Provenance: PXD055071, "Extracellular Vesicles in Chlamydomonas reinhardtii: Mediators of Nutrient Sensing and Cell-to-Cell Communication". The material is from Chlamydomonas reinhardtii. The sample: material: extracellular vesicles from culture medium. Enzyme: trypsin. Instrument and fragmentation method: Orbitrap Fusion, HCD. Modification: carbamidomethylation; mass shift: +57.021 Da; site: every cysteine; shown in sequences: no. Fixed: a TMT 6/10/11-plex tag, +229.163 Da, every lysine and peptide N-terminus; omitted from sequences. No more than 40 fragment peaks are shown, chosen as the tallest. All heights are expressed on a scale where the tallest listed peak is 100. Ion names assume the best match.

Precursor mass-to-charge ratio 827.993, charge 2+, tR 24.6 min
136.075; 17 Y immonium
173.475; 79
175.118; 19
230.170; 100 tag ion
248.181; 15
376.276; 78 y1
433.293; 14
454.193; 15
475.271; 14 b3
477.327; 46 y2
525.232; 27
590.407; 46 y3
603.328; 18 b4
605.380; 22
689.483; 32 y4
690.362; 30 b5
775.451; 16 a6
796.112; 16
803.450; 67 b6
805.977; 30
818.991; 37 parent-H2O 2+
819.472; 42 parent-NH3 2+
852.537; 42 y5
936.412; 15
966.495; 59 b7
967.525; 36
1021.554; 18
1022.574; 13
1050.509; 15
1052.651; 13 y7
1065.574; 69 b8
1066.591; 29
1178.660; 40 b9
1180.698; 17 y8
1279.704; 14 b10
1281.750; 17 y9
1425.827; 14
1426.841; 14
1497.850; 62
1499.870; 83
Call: GSTQSLYVLTK
Chance of being right: 99%
Modified residues: only the fixed ones
Formula: C69[13C]8H129N15[15N]2O22
Explained intensity: 60%
Bond coverage: 9 of 10
Order not fixed by the main ion series: G1-S2